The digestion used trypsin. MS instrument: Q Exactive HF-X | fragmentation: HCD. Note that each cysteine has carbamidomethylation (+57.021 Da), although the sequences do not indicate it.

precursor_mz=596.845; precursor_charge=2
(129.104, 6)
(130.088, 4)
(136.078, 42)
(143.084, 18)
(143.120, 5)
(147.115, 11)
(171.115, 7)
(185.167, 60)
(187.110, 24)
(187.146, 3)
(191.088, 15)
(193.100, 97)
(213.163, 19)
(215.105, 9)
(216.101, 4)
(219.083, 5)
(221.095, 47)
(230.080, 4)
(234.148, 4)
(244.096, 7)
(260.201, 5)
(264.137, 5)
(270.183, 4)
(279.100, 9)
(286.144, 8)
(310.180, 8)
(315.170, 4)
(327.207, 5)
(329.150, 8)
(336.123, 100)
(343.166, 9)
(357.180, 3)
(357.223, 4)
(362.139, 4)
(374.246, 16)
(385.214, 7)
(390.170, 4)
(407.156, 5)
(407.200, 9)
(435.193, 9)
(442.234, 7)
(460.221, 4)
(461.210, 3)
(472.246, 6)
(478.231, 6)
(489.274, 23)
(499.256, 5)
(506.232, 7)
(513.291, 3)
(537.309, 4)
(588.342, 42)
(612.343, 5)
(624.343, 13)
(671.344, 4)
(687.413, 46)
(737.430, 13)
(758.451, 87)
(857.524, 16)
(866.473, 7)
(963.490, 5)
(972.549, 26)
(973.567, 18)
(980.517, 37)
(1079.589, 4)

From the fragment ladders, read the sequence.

The neutral mass calculated from the precursor m/z 596.845 and charge 2+ is 1191.675 Da.

The y-ion series, read from the C-terminus, with a start of 19.018 (water plus a proton):
y1 147.115: +128.097 = K
y2 310.180: +163.065 = Y
y4 537.309: +227.129 = a gap that may be A + R, or L/I + N, or Q + V (this step gives no order)
y5 624.343: +87.034 = S
y6 737.430: +113.087 = L/I
y7 866.473: +129.043 = E
y8 980.517: +114.044 = N
y9 1079.589: +99.072 = V
The last y ion falls 113.09 short of MH+, which corresponds to L/I

Reading the b ions from the N-terminus, with a proton (1.007) as the start:
b2 213.163: +212.156 = a gap that may be L/I + V (this step gives no order)
b3 327.207: +114.044 = N

Together the steps give LVNELS<227.129>YK, with each open stretch written as its mass. L stands for leucine or isoleucine, which have the same mass.

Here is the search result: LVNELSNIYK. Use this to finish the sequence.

Gap 227.129 -> NI (227.127)
Calculated mass 1191.650 Da; observed 1191.675 Da.

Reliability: 90%
What each peak is: 129.10 [y1-H2O], 130.09 [y1-NH3], 136.08 [immonium Y], 147.12 [y1], 185.17 [a2], 213.16 [b2], 310.18 [y2], 315.17 [int. LSN], 327.21 [b3], 343.17 [int. VNE], 357.18 [int. NEL], 537.31 [y4], 624.34 [y5], 737.43 [y6], 866.47 [y7], 963.49 [y8-NH3], 980.52 [y8], 1079.59 [y9]
Probably co-isolated: GYDVAVVDNLK (2+, m/z 596.82): 221.10 [b2], 260.20 [y2], 336.12 [b3], 374.25 [y3], 435.19 [b4], 489.27 [y4], 506.23 [b5], 588.34 [y5], 687.41 [y6], 758.45 [y7], 857.52 [y8], 972.55 [y9]